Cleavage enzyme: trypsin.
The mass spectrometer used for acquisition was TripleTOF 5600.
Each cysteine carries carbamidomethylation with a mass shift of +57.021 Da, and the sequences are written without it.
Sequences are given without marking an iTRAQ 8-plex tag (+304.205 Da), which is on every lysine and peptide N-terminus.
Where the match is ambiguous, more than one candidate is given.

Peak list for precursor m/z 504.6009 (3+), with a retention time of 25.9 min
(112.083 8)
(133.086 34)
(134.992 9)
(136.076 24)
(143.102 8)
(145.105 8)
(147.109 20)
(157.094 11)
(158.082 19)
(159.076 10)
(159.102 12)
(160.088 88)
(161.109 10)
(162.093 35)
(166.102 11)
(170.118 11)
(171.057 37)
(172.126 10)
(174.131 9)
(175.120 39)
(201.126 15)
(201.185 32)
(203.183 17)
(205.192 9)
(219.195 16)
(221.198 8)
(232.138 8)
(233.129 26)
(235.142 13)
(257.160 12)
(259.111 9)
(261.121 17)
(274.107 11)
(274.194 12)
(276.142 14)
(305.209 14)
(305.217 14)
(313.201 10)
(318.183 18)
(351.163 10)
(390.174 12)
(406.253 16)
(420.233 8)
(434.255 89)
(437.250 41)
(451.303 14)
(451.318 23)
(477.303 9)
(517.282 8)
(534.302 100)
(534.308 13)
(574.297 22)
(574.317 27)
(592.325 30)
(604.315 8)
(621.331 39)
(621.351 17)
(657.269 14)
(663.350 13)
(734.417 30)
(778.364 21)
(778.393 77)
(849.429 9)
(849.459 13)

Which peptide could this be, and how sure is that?
1. EASADLSPYVR (confidence 0.99)

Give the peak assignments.
136.076  immonium Y
159.076  internal AS
175.120  y1
233.129  internal PY-28
257.160  y2-17
261.121  internal PY
406.253  a1
434.255  b1
437.250  y3
477.303  a2
517.282  y4-17
534.302  y4
574.317  b3-18
592.325  b3
604.315  y5-17
621.331  y5
663.350  b4
734.417  y6
778.393  b5
849.459  y7